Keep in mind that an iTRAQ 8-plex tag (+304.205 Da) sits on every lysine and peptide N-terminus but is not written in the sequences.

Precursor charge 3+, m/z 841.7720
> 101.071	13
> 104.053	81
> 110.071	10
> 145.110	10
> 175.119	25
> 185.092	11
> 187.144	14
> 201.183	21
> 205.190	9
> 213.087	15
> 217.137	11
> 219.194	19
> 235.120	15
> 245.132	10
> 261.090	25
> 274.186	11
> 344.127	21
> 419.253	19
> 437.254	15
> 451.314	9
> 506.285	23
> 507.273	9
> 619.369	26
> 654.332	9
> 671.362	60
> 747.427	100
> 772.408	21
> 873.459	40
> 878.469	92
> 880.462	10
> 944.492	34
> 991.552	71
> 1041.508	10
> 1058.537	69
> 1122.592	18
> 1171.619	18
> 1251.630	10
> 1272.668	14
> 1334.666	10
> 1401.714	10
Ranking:
* NSLQMLMETLNATTPHYVR (very high, 99%)
Mods: only the fixed ones
Theoretical neutral mass: 2522.2928 Da
Intensity explained: 85%
Cleavages seen: 17 of 18
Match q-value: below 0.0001
Order not shown by the fragments: P15-H16
Fragment annotation: 101.071 imm Q | 104.053 imm M | 110.071 imm H | 175.119 y1 | 217.137 int(ML-CO) | 235.120 int(PH) | 245.132 int(ML) | 261.090 int(ME) | 274.186 y2 | 419.253 b1 | 437.254 y3 | 506.285 b2 | 619.369 b3 | 654.332 y5-NH3 | 671.362 y5 | 747.427 b4 | 772.408 y6 | 873.459 y7 | 878.469 b5 | 944.492 y8 | 991.552 b6 | 1041.508 y9-NH3 | 1058.537 y9 | 1122.592 b7 | 1171.619 y10 | 1251.630 b8 | 1272.668 y11 | 1334.666 b9-H2O | 1401.714 y12

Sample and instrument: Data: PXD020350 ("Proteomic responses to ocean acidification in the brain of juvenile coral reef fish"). The origin of the sample is Acanthochromis polyacanthus. Recorded for this sample: material: whole brain; time: juvenile, 5 weeks old; extract: protein, tryptic peptides, SCX fractionated; mixed channels: control and elevated CO2 (short-term, long-term, inter-generational) for sensitive and tolerant parental phenotypes. Digested with trypsin. Recorded on Q Exactive HF.